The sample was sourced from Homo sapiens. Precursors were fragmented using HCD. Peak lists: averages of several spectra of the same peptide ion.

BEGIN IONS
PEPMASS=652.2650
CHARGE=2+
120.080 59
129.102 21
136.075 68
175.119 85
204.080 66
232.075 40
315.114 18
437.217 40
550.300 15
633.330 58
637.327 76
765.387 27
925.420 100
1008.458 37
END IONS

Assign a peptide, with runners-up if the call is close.
C[+57.0215]AM[+15.9949]C[+57.0215]QSIFDR
Confidence: 0.99

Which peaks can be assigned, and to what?
Imm-F (120.080) | y1 (175.119) | a2 (204.080) | b2 (232.075) | b3-CH4SO (315.114) | y3 (437.217) | y4 (550.300) | y5 (637.327) | y6 (765.387) | y7 (925.420) | y8-CH4SO (1008.458)